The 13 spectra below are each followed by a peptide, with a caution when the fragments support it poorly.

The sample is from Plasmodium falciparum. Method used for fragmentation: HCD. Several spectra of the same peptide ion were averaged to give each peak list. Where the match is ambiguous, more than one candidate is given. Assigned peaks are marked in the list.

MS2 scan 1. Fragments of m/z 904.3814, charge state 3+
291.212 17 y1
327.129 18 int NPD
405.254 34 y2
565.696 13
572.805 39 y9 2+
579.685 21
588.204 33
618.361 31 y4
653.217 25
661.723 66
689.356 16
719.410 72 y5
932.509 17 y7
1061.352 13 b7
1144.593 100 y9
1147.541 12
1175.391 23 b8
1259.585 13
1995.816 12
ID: [iTRAQ4plex]-YM[Oxidation]M[Oxidation]DDDNNM[Oxidation]MNPDNVTNVNK[iTRAQ4plex]
Estimated probability: 80%
Alternatives: [iTRAQ4plex]-YM[Oxidation]M[Oxidation]DDDNNMM[Oxidation]NPDNVTNVNK[iTRAQ4plex] (10%)

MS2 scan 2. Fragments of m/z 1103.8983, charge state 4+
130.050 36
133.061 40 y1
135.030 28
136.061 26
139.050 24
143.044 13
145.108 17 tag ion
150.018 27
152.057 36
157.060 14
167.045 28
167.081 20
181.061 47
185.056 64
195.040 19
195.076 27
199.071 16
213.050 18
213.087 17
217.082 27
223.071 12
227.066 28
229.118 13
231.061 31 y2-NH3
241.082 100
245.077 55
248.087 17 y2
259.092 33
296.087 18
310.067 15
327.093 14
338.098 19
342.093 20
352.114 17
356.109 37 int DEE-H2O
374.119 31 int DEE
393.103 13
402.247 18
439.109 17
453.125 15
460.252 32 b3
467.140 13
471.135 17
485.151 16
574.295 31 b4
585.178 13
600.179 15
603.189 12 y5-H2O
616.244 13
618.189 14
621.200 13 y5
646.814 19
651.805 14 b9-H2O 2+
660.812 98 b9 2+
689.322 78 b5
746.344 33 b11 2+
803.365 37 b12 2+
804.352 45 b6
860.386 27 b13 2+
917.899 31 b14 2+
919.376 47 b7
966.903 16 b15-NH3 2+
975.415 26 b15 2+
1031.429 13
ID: [iTRAQ4plex]-VSENDDDEK[iTRAQ4plex]GNNNDDENDNDDS[Phospho]NDEEELDEEEDDN
Estimated probability: 90%
Alternatives: none close

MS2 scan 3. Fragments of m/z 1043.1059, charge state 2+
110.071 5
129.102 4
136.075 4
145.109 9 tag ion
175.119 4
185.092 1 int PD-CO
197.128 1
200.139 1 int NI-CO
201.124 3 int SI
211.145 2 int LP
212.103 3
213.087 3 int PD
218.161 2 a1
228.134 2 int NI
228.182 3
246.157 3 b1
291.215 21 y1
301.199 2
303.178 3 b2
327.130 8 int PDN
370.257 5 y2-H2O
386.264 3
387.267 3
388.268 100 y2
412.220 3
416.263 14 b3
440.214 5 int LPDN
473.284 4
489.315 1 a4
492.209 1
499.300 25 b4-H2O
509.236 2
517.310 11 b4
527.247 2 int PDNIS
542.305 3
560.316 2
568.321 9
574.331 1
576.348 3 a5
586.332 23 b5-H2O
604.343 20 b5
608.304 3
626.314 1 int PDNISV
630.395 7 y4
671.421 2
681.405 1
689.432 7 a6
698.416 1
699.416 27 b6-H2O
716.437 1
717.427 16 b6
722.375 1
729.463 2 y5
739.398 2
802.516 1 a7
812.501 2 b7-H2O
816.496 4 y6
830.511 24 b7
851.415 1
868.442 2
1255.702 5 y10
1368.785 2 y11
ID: [iTRAQ4plex]-TGLTSILPDNISVLEPK[iTRAQ4plex]
Estimated probability: 99%
Alternatives: none close

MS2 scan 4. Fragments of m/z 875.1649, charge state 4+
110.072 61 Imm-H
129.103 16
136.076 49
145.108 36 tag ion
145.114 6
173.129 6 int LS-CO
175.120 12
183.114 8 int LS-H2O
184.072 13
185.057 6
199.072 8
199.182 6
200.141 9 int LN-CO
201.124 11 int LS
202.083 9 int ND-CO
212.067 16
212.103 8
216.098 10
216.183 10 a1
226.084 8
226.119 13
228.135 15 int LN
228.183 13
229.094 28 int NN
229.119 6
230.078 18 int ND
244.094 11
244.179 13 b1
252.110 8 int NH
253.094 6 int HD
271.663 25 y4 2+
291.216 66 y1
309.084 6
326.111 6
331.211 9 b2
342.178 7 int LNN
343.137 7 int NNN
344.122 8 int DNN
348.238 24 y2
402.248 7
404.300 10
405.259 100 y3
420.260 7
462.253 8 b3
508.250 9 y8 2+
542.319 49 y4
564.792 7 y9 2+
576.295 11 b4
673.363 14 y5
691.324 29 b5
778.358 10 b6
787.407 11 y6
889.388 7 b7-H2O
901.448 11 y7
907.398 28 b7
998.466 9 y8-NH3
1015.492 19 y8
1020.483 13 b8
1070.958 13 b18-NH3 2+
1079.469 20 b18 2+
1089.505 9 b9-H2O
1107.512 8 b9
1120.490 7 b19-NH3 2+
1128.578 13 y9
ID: [iTRAQ4plex]-VSMNDSELSLNNHDNNNDVIINNNMHGGK[iTRAQ4plex]
Estimated probability: 99%
Alternatives: none close

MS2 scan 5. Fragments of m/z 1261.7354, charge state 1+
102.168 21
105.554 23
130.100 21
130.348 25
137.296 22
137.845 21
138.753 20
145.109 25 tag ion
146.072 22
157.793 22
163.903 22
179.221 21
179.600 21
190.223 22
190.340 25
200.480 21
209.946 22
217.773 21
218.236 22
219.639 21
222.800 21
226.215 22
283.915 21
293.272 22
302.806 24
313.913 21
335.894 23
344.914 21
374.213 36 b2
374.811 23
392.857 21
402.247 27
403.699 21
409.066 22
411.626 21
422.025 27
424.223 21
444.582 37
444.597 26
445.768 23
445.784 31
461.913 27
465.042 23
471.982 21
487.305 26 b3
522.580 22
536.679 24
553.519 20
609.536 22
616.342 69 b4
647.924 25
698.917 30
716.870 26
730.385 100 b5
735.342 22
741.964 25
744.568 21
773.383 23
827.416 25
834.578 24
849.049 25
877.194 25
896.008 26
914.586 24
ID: [iTRAQ4plex]-TQLENIQK[iTRAQ4plex]
Estimated probability: 90%
Alternatives: none close

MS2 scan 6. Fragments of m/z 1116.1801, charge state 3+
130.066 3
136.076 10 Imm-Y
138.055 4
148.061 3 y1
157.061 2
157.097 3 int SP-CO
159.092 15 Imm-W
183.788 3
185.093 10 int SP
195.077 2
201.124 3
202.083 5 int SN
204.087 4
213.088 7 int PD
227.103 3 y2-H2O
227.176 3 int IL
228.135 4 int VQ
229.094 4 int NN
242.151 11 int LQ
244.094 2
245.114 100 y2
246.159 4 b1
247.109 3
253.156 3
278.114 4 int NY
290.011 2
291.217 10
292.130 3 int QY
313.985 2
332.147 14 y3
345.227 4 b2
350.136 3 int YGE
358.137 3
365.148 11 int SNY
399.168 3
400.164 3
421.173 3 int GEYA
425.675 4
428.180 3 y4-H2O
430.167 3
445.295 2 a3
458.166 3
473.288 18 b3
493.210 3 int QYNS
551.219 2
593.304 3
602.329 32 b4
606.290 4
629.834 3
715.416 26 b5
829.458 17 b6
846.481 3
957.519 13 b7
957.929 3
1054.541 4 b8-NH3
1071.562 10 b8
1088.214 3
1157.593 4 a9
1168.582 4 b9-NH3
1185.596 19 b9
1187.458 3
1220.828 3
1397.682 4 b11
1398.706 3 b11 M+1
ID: [iTRAQ4plex]-TVQELNQNNPDW[Oxidation]SNYGEYAILQYNSPE
Estimated probability: 99%
Alternatives: none close

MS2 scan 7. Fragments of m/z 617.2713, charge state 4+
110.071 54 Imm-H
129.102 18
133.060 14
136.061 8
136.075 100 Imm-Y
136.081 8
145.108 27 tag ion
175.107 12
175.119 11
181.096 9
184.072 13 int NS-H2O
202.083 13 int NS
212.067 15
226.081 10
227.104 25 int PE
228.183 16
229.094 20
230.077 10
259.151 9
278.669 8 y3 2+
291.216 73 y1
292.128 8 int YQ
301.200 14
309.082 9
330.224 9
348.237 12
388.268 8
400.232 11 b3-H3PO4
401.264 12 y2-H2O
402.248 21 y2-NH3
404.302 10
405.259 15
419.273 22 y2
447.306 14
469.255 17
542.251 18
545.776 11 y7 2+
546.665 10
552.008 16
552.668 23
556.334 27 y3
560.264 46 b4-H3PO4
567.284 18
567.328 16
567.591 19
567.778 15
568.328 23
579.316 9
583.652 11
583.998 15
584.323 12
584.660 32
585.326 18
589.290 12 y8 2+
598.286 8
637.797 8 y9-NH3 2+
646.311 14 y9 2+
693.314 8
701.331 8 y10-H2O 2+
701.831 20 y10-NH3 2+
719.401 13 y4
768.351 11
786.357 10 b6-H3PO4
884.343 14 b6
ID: [iTRAQ4plex]-VSS[Phospho]C[Carbamidomethyl]PEYQNSNEQYHQK[iTRAQ4plex]
Estimated probability: 60%
Alternatives: [iTRAQ4plex]-VS[Phospho]SC[Carbamidomethyl]PEYQNSNEQYHQK[iTRAQ4plex] (40%)

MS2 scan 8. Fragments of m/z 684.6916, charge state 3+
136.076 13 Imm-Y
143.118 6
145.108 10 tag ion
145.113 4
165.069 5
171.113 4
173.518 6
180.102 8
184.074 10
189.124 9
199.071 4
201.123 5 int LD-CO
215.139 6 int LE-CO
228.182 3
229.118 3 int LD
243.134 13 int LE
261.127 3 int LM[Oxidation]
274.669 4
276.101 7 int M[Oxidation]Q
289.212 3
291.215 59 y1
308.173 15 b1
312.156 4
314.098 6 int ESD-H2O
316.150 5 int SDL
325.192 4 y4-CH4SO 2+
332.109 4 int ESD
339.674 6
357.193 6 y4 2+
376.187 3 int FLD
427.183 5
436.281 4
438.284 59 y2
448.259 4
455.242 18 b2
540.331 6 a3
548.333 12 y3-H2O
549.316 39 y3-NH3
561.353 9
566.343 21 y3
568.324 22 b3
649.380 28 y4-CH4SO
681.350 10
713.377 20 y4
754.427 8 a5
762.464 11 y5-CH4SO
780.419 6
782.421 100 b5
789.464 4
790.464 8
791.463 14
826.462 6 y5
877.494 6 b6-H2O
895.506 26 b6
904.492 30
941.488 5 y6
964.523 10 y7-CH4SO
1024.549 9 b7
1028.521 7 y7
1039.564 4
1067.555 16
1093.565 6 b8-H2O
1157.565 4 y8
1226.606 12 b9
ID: [iTRAQ4plex]-YFLDVLESDLM[Oxidation]QFK[iTRAQ4plex]
Estimated probability: 99%
Alternatives: none close

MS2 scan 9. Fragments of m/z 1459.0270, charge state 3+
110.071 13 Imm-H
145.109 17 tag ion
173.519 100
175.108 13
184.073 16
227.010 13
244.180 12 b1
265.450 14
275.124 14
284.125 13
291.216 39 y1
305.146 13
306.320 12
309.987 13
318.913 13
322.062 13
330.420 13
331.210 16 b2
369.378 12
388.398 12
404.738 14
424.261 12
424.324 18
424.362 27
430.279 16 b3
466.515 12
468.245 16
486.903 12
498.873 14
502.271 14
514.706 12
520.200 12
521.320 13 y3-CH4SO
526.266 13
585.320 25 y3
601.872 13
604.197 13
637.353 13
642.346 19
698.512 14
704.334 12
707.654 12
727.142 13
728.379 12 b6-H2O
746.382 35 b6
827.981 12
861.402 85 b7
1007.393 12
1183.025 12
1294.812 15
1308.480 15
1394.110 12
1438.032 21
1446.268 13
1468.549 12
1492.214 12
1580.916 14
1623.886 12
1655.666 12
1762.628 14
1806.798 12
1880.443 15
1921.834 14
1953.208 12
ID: [iTRAQ4plex]-VSVNSDDPGM[Oxidation]FLTNITDNYEELYTHLNFTLADFM[Oxidation]K[iTRAQ4plex]
Estimated probability: 60%
Alternatives: something unlisted (40%)

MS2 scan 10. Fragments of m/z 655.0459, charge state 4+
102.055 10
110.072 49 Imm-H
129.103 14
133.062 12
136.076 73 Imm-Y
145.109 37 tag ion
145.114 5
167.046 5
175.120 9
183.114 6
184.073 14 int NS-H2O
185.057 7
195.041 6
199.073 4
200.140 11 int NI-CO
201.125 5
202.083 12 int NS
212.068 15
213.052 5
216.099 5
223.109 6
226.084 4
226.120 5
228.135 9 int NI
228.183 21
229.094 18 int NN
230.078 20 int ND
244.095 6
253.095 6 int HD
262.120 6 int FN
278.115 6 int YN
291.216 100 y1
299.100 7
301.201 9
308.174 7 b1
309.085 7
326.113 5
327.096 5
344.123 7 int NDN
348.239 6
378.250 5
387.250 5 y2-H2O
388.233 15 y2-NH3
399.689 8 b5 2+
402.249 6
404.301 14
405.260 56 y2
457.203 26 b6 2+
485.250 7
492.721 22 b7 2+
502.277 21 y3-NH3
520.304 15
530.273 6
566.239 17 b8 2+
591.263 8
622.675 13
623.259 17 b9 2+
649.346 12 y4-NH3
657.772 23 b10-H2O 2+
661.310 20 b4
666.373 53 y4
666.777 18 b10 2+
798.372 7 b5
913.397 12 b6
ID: [iTRAQ4plex]-YTHDHDAM[Oxidation]NSYNDNIFNNK[iTRAQ4plex]
Estimated probability: 99%
Alternatives: none close

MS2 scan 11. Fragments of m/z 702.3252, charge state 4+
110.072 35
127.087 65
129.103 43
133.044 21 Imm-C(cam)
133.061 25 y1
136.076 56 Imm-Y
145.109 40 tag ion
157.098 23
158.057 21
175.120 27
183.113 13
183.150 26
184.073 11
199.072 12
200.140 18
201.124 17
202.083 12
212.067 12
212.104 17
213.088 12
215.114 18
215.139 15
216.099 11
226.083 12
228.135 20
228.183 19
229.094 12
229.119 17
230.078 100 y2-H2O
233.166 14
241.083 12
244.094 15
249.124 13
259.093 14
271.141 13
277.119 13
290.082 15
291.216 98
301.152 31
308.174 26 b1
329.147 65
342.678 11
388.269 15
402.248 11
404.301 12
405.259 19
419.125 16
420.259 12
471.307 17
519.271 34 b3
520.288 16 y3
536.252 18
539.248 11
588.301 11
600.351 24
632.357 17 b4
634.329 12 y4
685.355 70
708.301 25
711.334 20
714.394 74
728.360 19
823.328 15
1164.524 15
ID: [iTRAQ4plex]-YPNLSLC[Carbamidomethyl]EELFEEM[Oxidation]EQNK[iTRAQ4plex]DN
Estimated probability: 90%
Alternatives: none close

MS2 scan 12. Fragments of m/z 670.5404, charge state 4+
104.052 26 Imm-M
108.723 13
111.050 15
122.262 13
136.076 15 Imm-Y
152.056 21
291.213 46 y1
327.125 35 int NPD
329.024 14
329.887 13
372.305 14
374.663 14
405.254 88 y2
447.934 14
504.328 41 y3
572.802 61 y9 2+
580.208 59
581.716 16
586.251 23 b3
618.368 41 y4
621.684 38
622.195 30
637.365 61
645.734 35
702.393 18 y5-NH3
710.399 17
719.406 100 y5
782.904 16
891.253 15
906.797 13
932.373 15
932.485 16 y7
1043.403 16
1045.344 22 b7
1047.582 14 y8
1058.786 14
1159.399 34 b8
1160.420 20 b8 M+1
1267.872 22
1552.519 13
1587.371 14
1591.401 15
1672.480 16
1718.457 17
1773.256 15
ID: [iTRAQ4plex]-YMM[Oxidation]DDDNNMMNPDNVTNVNK[iTRAQ4plex]
Estimated probability: 60%
Alternatives: [iTRAQ4plex]-YM[Oxidation]MDDDNNMMNPDNVTNVNK[iTRAQ4plex] (40%)

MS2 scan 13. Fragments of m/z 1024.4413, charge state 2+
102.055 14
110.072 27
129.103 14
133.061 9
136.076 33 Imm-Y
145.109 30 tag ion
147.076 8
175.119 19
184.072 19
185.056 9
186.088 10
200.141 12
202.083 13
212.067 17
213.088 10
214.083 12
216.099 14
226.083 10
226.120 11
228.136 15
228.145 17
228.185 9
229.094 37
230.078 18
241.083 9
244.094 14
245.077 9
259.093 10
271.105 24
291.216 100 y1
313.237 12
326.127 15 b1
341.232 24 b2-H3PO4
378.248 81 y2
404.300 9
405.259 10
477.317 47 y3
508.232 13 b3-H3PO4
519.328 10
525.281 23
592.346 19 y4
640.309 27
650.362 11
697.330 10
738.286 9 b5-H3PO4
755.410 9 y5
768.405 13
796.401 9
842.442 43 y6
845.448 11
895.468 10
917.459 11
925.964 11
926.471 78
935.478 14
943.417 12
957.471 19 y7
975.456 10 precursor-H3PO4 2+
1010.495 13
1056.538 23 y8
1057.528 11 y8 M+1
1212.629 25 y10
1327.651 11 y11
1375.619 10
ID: [iTRAQ4plex]-T[Phospho]IS[Phospho]DDGVVDSYDVSK[iTRAQ4plex]
Estimated probability: 99%
Alternatives: none close